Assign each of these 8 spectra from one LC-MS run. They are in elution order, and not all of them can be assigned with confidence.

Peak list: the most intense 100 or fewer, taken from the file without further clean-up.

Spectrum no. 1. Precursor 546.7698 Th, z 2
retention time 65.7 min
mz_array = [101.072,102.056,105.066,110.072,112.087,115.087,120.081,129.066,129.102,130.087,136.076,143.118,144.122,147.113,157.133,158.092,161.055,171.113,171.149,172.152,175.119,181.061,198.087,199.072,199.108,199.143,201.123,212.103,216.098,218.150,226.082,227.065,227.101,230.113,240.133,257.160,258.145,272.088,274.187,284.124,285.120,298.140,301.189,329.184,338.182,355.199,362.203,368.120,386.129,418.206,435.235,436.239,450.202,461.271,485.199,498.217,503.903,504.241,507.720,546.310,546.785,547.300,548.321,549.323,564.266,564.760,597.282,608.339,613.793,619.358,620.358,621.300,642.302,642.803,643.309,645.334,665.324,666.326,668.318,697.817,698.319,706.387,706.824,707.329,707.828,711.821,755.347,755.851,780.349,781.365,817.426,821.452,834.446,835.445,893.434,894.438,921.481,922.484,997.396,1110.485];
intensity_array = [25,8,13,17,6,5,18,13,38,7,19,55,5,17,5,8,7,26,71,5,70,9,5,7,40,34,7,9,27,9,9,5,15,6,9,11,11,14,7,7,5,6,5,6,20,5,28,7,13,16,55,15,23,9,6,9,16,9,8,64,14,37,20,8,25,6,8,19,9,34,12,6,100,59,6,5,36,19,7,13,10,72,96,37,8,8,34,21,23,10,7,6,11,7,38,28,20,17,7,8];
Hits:
* [Formyl]-DQNVFVSQK (35%)
* other (65%)
Fragment matches: y1-H2O at 129.102 | y3 at 362.203 | Q immonium at 101.072 | y5 at 608.339 | F immonium at 120.081 | y1 at 147.113 | b2 at 272.088 | b3 at 386.129 | y2-H2O at 257.160 | y2-NH3 at 258.145 | y4 at 461.271 | y1-NH3 at 130.087 | b3-H2O at 368.120 | y7 at 821.452 | b4 at 485.199

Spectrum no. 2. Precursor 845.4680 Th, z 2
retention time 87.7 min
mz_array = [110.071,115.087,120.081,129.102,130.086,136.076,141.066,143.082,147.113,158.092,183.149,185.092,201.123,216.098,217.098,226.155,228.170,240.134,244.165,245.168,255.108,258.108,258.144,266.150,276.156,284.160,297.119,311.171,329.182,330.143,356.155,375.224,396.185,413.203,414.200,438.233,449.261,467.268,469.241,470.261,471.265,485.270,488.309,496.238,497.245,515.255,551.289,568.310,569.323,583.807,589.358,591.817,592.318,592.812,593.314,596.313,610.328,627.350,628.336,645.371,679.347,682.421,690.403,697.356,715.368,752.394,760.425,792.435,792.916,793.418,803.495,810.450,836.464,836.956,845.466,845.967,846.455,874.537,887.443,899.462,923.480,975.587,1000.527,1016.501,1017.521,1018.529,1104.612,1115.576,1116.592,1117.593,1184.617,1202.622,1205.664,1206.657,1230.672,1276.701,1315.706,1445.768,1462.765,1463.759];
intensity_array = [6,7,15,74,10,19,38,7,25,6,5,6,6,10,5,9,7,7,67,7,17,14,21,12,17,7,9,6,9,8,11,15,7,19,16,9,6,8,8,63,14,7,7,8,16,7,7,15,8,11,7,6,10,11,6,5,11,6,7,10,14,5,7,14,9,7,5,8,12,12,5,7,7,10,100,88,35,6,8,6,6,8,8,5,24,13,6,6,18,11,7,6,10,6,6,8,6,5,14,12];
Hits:
* KVGEATETALTTLVEK (99%)
Intensity explained: 44% | Cleavages seen: 13 of 15
Fragment matches: parent^2 at 845.466 | parent^2 13C at 845.967 | y1-H2O at 129.102 | y1 at 147.113 | y2-H2O at 258.144 | y2 at 276.156 | b6-H2O at 568.310 | y3 at 375.224 | y14 at 1462.765 | internal GEA at 258.108 | b7-H2O at 697.356 | y14 13C at 1463.759 | b12-H2O^2 at 592.812 | y1-NH3 at 130.086 | parent-NH3^2 at 836.956 | y11 at 1205.664 | b7 at 715.368 | b5-H2O at 467.268 | b9 at 887.443 | y12 at 1276.701 | b10 at 1000.527 | y9 at 975.587 | y6 at 690.403 | parent-H2O^2 at 836.464 | b11^2 at 551.289 | b2 at 228.170 | b12-H2O at 1184.617 | y4 at 488.309 | y5 at 589.358 | b5 at 485.270 | b13 at 1315.706 | b12 at 1202.622 | y10 at 1104.612 | y11 13C at 1206.657 | y8 at 874.537 | b12-H2O^2 13C at 593.314 | y7 at 803.495

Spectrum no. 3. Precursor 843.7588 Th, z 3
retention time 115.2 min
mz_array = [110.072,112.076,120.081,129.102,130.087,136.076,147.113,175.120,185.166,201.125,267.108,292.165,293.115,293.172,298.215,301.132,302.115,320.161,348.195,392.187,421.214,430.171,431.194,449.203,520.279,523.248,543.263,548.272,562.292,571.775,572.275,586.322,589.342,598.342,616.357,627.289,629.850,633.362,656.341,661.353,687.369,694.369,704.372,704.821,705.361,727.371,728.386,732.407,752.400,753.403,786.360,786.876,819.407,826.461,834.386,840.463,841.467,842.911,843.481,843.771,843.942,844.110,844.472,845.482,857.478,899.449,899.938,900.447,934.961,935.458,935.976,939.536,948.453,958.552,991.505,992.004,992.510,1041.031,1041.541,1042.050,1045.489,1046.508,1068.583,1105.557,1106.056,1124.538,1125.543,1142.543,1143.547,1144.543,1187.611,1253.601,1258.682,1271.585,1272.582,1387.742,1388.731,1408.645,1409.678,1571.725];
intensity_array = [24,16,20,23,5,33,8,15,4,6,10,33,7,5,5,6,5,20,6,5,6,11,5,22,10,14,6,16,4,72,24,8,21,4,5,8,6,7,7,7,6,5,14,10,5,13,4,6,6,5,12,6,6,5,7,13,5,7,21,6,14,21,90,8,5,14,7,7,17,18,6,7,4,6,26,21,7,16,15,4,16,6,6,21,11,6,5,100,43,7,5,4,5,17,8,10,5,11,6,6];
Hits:
* [Formyl]-KYEVLALLYHEPPEDDKASQR (65%)
* K[Formyl]YEVLALLYHEPPEDDKASQR (20%)
* other (15%)
Positional isomers that this scan does not fully resolve.
Fragment matches (first sequence): y10 at 1142.543 | y10^2 at 571.775 | y10 13C at 1143.547 | a2 at 292.165 | Y immonium at 136.076 | y17^2 at 991.505 | y10^2 13C at 572.275 | H immonium at 110.072 | a1 at 129.102 | b3 at 449.203 | y19^2 at 1105.557 | y5 at 589.342 | y17^2 13C at 992.004 | b2 at 320.161 | y16^2 13C at 935.458 | y16^2 at 934.961 | y11 at 1271.585 | y9 at 1045.489 | y18^2 at 1041.031 | b4 at 548.272 | y18^2 13C at 1041.541 | y1 at 175.120 | y9^2 at 523.248 | y6 at 704.372 | y15^2 at 899.449 | y13^2 at 786.360 | y12 at 1408.645 | y19^2 13C at 1106.056 | internal YHE at 430.171 | internal HE at 267.108 | y12^2 at 704.821 | a4 at 520.279 | b11 at 1387.742 | y11-H2O^2 at 627.289 | y11 13C at 1272.582 | y17^2 13C2 at 992.510 | b5 at 661.353 | y10 13C2 at 1144.543 | y14-NH3^2 at 834.386 | internal YE at 293.115 | a5 at 633.362 | internal YH at 301.132 | a3 at 421.214 | b8 at 958.552 | y7 at 819.407 | y13 at 1571.725 | b10^2 at 629.850 | y10-H2O at 1124.538 | internal LAL at 298.215 | y10-H2O 13C at 1125.543 | b11^2 at 694.369 | b3-H2O at 431.194 | b10 at 1258.682 | y8 at 948.453 | y18^2 13C2 at 1042.050

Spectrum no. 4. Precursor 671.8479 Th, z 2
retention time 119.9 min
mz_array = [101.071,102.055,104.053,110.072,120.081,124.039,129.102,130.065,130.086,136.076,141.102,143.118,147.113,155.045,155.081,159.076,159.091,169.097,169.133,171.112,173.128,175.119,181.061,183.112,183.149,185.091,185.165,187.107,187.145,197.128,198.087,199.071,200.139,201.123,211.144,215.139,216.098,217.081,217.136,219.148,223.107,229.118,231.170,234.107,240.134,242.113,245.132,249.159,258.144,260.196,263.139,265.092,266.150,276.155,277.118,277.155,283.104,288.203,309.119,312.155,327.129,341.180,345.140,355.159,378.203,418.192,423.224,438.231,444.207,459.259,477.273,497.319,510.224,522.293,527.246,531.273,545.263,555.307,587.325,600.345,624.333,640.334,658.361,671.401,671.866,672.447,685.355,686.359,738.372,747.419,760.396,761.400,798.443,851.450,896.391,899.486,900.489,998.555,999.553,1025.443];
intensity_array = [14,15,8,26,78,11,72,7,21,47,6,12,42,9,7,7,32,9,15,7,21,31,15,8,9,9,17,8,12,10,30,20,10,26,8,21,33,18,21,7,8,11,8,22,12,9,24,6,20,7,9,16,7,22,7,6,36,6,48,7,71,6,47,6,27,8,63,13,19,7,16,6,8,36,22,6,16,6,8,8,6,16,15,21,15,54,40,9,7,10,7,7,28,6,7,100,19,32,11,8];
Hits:
* [Formyl]-TSQVTLYVFEK (85%)
* other (15%)
Intensity explained: 59% | Cleavages seen: 9 of 10
Fragment matches: y7 at 899.486 | F immonium at 120.081 | y1-H2O at 129.102 | b3-H2O at 327.129 | y3 at 423.224 | b3 at 345.140 | Y immonium at 136.076 | y1 at 147.113 | y5 at 685.355 | y4 at 522.293 | internal SQ at 216.098 | y8 at 998.555 | internal SQ-H2O at 198.087 | y6 at 798.443 | internal TLY at 378.203 | internal VT at 201.123 | y2 at 276.155 | b5-H2O at 527.246 | y1-NH3 at 130.086 | internal TL at 215.139 | internal VT-CO at 173.128 | b2-H2O at 199.071 | y2-H2O at 258.144 | y7 13C at 900.489 | b4 at 444.207 | b2 at 217.081 | b6-H2O at 640.334 | internal VTLY at 477.273 | a1 at 102.055 | Q immonium at 101.071 | internal TL-CO at 187.145 | y8 13C at 999.553 | internal TL-H2O at 197.128 | internal YV at 263.139 | y5 13C at 686.359 | internal VT-H2O at 183.112 | internal FE at 277.118 | internal LY-CO at 249.159 | internal LY at 277.155

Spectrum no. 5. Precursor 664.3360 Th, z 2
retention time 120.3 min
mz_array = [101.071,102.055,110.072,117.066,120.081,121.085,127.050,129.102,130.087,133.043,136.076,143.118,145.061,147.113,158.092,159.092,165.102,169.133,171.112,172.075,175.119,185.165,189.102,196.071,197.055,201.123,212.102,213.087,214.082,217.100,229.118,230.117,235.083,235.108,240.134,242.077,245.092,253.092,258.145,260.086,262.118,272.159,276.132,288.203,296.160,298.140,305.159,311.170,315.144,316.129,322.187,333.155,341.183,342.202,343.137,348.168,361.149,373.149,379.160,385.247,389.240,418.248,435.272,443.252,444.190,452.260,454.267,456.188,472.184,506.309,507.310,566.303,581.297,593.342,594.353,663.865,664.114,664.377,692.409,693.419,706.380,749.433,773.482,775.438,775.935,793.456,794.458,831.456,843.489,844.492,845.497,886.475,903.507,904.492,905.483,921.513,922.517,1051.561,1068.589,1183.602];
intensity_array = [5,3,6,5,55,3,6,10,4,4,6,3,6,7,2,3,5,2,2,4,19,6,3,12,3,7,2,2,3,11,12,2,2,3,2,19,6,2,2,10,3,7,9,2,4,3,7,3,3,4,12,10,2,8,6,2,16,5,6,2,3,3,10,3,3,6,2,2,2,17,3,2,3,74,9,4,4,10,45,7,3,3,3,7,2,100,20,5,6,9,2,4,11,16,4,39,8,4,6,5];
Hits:
* GSS[Formyl]FQTVSALFR (90%)
Intensity explained: 64% | Cleavages seen: 10 of 11
Fragment matches: y7 at 793.456 | y5 at 593.342 | F immonium at 120.081 | y6 at 692.409 | y8 at 921.513 | y7 13C at 794.458 | b3-H2O at 242.077 | y1 at 175.119 | y4 at 506.309 | y8-NH3 at 904.492 | y2 at 322.187 | y8-H2O at 903.507 | y3 at 435.272 | b3 at 260.086 | y8 13C at 922.517 | y6 13C at 693.419 | y7-H2O at 775.438 | internal SAL at 272.159 | internal TV at 201.123 | y2-NH3 at 305.159 | b2 at 145.061 | y8-H2O^2 at 452.260 | y9 at 1068.589 | b2-H2O at 127.050 | y10 at 1183.602 | a2 at 117.066 | Q immonium at 101.071 | y9-NH3 at 1051.561 | y3-NH3 at 418.248 | y4 13C at 507.310 | F immonium 13C at 121.085 | y1-NH3 at 158.092 | internal VSA at 258.145 | internal VSA-H2O at 240.134

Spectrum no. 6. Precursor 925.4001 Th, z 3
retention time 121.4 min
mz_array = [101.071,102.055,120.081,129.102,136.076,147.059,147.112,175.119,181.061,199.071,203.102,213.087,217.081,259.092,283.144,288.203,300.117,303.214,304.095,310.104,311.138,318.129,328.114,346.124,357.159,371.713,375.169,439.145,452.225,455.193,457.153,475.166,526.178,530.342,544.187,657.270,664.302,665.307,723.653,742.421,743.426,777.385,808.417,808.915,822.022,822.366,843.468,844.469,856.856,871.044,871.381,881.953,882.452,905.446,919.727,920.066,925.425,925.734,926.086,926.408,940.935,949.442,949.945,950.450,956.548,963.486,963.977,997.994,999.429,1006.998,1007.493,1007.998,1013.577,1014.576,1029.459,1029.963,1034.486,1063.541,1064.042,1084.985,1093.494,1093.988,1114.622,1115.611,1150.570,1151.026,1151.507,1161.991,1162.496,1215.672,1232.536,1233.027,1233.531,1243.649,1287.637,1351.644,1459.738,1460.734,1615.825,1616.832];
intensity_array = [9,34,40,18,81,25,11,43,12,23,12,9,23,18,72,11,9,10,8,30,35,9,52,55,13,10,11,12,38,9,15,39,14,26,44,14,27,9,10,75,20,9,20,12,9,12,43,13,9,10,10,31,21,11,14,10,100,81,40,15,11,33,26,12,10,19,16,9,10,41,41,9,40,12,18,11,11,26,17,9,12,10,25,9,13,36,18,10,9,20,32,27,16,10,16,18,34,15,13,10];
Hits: no confident match

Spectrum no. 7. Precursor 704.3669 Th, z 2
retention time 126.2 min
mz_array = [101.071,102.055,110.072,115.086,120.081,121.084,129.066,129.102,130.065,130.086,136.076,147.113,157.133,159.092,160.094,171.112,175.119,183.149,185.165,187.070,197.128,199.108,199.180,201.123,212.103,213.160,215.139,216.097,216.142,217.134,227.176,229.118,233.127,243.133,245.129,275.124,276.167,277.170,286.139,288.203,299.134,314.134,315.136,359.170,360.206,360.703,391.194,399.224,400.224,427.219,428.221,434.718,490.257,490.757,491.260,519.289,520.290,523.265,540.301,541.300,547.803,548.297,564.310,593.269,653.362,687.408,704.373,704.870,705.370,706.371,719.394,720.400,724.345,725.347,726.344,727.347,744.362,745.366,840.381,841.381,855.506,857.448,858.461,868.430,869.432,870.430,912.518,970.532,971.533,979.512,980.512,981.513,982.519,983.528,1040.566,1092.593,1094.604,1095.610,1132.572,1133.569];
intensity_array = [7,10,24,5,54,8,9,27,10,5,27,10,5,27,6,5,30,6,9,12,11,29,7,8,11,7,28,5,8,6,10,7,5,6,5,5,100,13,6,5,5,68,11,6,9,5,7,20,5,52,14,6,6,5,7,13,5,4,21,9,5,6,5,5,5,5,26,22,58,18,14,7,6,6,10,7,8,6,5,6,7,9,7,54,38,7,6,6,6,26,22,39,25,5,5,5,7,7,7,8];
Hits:
* [Formyl]-VADLLYWKDTR (90%)
Intensity explained: 53% | Cleavages seen: 8 of 10
Fragment matches: y2 at 276.167 | b3 at 314.134 | y6 at 868.430 | b4 at 427.219 | y7 at 981.513 | y6 13C at 869.432 | y1 at 175.119 | b2 at 199.108 | W immonium at 159.092 | Y immonium at 136.076 | y7 13C at 982.519 | b5 at 540.301 | a4 at 399.224 | b4 13C at 428.221 | y2 13C at 277.170 | y4 at 519.289 | internal AD at 187.070 | b3 13C at 315.136 | internal LL at 227.176 | b5 13C at 541.300 | b9 13C at 1133.569 | internal DL-CO at 201.123 | y7^2 at 491.260 | y8 at 1094.604 | y3 at 391.194 | internal LL-CO at 199.180 | b9 at 1132.572 | y8 13C at 1095.610 | y6 13C2 at 870.430 | internal DL at 229.118 | a3 at 286.139 | y6^2 at 434.718 | W immonium 13C at 160.094 | a4 13C at 400.224 | a2 at 171.112 | internal YWKD at 593.269 | y7 13C2 at 983.528 | y8^2 at 547.803 | y4 13C at 520.290

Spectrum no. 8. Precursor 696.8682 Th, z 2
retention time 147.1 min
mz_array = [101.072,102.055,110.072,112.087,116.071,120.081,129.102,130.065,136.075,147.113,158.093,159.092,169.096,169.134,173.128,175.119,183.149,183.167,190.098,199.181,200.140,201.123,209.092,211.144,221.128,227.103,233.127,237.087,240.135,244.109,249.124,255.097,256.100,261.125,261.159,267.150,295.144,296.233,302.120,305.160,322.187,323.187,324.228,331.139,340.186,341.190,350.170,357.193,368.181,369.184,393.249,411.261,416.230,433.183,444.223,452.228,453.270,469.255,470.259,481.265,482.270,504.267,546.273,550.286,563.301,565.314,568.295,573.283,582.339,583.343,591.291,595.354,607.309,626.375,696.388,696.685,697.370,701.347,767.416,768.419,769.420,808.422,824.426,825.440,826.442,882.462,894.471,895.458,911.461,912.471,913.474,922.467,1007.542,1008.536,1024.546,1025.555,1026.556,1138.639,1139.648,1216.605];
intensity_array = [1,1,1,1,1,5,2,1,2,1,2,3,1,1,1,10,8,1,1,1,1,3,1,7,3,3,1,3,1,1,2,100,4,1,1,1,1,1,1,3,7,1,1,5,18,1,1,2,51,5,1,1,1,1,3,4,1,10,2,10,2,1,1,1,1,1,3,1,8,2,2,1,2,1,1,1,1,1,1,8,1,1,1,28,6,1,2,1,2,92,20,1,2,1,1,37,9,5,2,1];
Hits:
* [Formyl]-EPLISGWLFFR (90%)
Intensity explained: 92% | Cleavages seen: 9 of 10
Fragment matches: b2 at 255.097 | y7 at 912.471 | b3 at 368.181 | y8 at 1025.555 | y6 at 825.440 | y7 13C at 913.474 | a3 at 340.186 | b4 at 481.265 | y3 at 469.255 | y1 at 175.119 | y8 13C at 1026.556 | internal PL-CO at 183.149 | y5 at 768.419 | y4 at 582.339 | y2 at 322.187 | internal PL at 211.144 | y6 13C at 826.442 | y9 at 1138.639 | internal SGW at 331.139 | F immonium at 120.081 | b3 13C at 369.184 | b2 13C at 256.100 | y3-NH3 at 452.228 | W immonium at 159.092 | y2-NH3 at 305.160 | internal ISGW at 444.223 | internal IS at 201.123 | b5 at 568.295 | b2-H2O at 237.087 | a2 at 227.103 | b6-H2O at 607.309 | y9 13C at 1139.648 | y1-NH3 at 158.093 | y4 13C at 583.343 | y3 13C at 470.259 | internal GWL at 357.193 | b4 13C at 482.270 | y8-H2O at 1007.542 | internal FF-CO at 267.150 | y5 13C at 769.420 | a3 13C at 341.190 | a4 at 453.270 | y4-NH3 at 565.314 | internal LF at 261.159 | b5-H2O at 550.286 | b3-H2O at 350.170 | internal PLI at 324.228 | internal FF at 295.144 | internal GW at 244.109 | internal PLIS at 411.261 | internal IS-CO at 173.128 | y8-H2O 13C at 1008.536 | y2 13C at 323.187 | R-NH3 immonium at 112.087 | E immonium at 102.055

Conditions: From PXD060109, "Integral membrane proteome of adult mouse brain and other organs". Origin (species): Mus musculus. The sample: genotype: wild type; material: skeletal muscle; extract: integral membrane fraction (carbonate-extracted); time: adult. The proteins were cleaved with trypsin.